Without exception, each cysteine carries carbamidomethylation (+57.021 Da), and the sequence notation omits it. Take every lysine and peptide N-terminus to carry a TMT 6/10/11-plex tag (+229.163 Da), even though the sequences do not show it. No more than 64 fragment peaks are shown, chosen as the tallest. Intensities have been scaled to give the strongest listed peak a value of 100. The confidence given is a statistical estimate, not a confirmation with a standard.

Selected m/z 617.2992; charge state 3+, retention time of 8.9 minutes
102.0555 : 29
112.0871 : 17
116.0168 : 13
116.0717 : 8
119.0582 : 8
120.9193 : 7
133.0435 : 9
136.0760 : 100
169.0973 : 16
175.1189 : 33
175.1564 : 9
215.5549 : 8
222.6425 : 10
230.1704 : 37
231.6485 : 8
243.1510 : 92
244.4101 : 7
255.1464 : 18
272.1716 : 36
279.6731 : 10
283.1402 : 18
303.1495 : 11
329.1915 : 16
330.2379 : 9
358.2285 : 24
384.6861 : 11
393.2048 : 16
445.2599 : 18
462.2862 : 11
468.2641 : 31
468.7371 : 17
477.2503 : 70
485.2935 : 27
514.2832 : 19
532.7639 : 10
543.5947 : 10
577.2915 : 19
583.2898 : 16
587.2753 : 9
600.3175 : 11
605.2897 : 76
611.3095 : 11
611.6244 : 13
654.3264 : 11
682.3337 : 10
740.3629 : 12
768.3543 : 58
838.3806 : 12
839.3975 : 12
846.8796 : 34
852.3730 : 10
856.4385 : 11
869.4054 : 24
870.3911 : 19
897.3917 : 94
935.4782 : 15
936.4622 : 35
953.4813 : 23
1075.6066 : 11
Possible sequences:
1) QSCYEPANADGRPR (confidence 99%)
Modified residues: only the fixed ones | Precursor error: +1.0 ppm | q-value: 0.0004 | From protein: Target of EGR1 protein 1 (TOE1, F1N9P8) | Protein positions: 354-367 | Order not shown by the fragments: N8-A9, G11-R12
Assignments:
ion	m/z
E immonium	102.06
R-17 immonium	112.09
C(cam) immonium	133.04
Y immonium	136.08
int PA	169.10
y1	175.12
intact tag	230.17
y4^2+	243.15
y2-17	255.15
y2	272.17
int PAN	283.14
a1	330.24
b1	358.23
y7-17^2+	384.69
y7^2+	393.20
b2	445.26
y4-17	468.26
y9-17^2+	468.74
y9^2+	477.25
y4	485.29
y10-18^2+	532.76
a3	577.29
y5-17	583.29
b3-18	587.28
y5	600.32
b3	605.29
prec-17^3+	611.62
y6-17	654.33
a4	740.36
b4	768.35
b13^2+	838.38
y8	856.44
a5	869.41
b5	897.39
y9-18	935.48
y9-17	936.46
y9	953.48

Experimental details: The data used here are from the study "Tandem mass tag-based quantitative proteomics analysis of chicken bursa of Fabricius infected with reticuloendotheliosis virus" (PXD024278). The sample originates from Gallus gallus. The sample: strain: specific-pathogen-free chicken; material: bursa of Fabricius; fraction: 5. The protease here was trypsin. MS/MS on Q Exactive Plus, fragmentation by HCD.